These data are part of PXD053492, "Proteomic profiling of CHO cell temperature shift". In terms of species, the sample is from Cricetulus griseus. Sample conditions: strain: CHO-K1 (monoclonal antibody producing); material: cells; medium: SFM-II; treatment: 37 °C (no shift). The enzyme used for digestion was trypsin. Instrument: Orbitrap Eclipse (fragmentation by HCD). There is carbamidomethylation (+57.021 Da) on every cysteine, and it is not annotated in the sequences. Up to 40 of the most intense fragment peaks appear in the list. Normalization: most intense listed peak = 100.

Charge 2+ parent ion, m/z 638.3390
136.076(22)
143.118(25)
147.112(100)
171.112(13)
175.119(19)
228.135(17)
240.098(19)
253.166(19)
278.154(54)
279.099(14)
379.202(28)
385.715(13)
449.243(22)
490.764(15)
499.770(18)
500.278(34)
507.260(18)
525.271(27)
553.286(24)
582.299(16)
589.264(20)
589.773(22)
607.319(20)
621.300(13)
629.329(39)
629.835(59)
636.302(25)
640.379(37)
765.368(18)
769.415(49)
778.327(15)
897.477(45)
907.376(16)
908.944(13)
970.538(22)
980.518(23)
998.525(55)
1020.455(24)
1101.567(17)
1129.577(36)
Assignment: LRQIEEQTMK
Probability correct: 0.99
Close rivals: none close
Modifications: none; Chemical formula: C53H94N16O18S; Share of listed intensity explained: 63%; Cleavages seen: 5 of 9; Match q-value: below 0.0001; Stretches of unproven order: L1-E5
Marked peaks:
147.112	y1
253.166	b2-17
278.154	y2
379.202	y3
449.243	b7^2
490.764	b8-18^2
499.770	b8^2
507.260	y4
629.329	precursor-18^2
629.835	precursor-17^2
636.302	y5
640.379	b5
769.415	b6
897.477	b7
970.538	a8
980.518	b8-18
998.525	b8
1101.567	a9
1129.577	b9